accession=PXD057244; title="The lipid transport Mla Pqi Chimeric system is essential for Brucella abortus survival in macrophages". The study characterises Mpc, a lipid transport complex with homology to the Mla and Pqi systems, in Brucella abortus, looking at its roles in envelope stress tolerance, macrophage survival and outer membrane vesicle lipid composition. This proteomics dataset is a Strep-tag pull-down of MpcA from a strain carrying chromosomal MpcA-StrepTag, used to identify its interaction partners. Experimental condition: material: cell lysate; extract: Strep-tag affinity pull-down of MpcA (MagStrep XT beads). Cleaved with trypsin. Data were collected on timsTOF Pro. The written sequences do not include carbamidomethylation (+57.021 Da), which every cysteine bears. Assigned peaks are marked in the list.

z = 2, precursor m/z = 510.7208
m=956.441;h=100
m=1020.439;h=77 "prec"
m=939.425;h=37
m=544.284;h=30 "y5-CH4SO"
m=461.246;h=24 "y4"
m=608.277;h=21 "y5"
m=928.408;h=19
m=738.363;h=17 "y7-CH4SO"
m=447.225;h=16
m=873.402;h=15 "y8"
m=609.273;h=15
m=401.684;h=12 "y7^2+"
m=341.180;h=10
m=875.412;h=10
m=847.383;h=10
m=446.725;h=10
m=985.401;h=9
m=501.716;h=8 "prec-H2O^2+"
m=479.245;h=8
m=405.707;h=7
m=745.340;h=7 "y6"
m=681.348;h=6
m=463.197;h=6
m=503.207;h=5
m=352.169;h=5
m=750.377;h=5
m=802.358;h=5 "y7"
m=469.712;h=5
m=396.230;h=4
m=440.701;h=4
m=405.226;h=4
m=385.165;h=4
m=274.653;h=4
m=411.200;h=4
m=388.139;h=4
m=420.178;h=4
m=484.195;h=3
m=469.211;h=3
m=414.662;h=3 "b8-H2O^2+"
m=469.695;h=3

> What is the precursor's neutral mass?
1019.427 Da, from (m/z − 1.00728) × 2.

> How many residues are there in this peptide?
The peptide has 9 residues.

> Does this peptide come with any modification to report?
Yes (oxidation on M1 and oxidation on M5).

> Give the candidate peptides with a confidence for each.
M[Oxidation]AGHM[Oxidation]GQTR [almost certain, 99%]

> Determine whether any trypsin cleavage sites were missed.
No site was missed.

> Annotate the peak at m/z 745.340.
m/z 745.340 is y6: the last 6 residues (HMGQTR), charge 1+.

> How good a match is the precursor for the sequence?
The m/z calculates to 510.7211, so the error is -0.6 ppm.

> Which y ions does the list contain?
y4, y5, y6, y7 and y8.